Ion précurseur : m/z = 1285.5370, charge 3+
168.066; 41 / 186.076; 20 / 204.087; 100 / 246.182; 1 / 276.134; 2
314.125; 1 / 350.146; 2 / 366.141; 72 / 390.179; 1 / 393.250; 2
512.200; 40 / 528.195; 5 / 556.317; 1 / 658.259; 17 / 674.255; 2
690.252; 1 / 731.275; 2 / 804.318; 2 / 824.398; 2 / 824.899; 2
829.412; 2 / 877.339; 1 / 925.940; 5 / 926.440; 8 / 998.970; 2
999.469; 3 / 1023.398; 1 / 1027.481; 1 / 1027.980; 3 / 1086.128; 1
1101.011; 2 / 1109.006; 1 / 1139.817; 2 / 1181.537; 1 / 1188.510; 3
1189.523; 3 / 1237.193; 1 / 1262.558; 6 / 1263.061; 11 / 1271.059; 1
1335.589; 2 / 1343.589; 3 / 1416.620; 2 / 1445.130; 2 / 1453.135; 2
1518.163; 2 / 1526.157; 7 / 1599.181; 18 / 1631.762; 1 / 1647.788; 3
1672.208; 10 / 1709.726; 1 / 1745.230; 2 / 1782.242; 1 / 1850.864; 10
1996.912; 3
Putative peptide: LAFQNMNGSEYFVK carrying about 2206 Da of N-glycan of unsettled composition, taking the precursor as the M+1 isotope peak [good]
Fragment matches: ox HexNAc = 204.09, ox HexHexNAc = 366.14, ox HexNAc-2H2O = 168.07, ox HexHexNAcFuc = 512.20, ox HexNAc-H2O = 186.08, Y1 = 1850.86, y8-NH3 = 926.44, ox Hex2HexNAc = 528.20, Y1²⁺ = 925.94, Y0 = 1647.79, Y4²⁺ = 1189.52, Y1+Fuc = 1996.91, Y1+Fuc²⁺ 13C = 999.47, Y2²⁺ 13C = 1027.98, Y0²⁺ 13C = 824.90, y7 = 829.41, Y1+Fuc²⁺ = 998.97, y3 = 393.25, Y0²⁺ = 824.40, int(FQ) = 276.13, Y2²⁺ = 1027.48, y4 = 556.32, y2 = 246.18, int(FQN) = 390.18

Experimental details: The sample was sourced from Homo sapiens. The study maps the protease cleavage sites that release shed mesothelin (MSLN) from cells, to support an antibody and CAR T cells that bind the juxta-membrane region. Shed MSLN was immunoaffinity-purified from patient ascites, fractionated and trypsin-digested to identify its C-terminal ends by LC-MS. The sample: extract: anti-MSLN affinity-purified shed MSLN, trypsin digest; fraction: fraction 3. Protein cleavage by trypsin. Instrument: Orbitrap Fusion.